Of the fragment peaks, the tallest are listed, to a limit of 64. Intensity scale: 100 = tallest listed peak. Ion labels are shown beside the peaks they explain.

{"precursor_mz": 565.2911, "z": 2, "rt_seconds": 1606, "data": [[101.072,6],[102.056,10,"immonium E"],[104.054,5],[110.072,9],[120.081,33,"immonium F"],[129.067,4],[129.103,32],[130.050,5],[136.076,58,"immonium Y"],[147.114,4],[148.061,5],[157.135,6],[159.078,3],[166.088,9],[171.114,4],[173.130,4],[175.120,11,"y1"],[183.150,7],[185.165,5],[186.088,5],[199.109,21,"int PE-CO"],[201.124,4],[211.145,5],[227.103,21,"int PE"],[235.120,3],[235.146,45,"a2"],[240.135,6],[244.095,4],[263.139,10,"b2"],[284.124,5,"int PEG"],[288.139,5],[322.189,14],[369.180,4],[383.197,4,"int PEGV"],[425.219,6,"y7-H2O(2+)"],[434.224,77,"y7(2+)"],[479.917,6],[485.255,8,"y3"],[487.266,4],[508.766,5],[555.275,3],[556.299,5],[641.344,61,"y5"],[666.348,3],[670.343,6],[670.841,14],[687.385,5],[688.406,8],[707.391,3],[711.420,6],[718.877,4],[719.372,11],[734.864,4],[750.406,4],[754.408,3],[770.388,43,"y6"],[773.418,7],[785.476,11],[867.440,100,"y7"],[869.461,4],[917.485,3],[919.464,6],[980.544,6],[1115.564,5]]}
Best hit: VYPEGVFYR
Conf.: 0.95
PTMs: none | Formula: C55H76N12O14 | Calculated mass: 1128.5604 Da | Precursor error: +6.4 ppm | Order taken from the database: V1-Y2, G5-V6, F7-Y8

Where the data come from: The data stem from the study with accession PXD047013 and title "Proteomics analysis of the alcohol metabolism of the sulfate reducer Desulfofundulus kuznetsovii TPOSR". The biological material was derived from Desulfofundulus sp. TPOSR. Sample conditions: strain: TPOSR (DSM 110707); genome: GCF_011393055.1; material: cells; treatment: methanol (20 mM) as electron donor; time: mid-exponential phase. The proteins were cleaved with trypsin. Precursors were fragmented using HCD; instrument: Orbitrap Exploris 480.